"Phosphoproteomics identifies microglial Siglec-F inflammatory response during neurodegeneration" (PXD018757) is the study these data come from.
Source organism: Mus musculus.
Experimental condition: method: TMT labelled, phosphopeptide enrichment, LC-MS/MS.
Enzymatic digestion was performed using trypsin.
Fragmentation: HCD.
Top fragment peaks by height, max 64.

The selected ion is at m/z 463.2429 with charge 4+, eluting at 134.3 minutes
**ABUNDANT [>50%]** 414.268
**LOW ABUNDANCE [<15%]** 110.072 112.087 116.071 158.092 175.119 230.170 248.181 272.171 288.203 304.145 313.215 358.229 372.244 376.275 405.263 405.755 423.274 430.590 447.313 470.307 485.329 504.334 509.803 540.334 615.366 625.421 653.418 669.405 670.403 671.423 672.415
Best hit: [TMT6plex]-AALPAGEGGS[Phospho]PEGAK[TMT6plex], 90%
Modified residues: a TMT 6/10/11-plex tag on the N-terminus, phosphorylation on S10 and a TMT 6/10/11-plex tag on K15; Mass error: +2.0 ppm; Intensity explained: 14%; Order not shown by the fragments: A1-A2, P4-A5, G6-E12
Matched peaks:
- whole tag, 230.17
- b2, 372.24
- y1, 376.28
- y2, 447.31
- b3, 485.33
- y3, 504.33
- y4-H2O, 615.37
- a5, 625.42
- b5, 653.42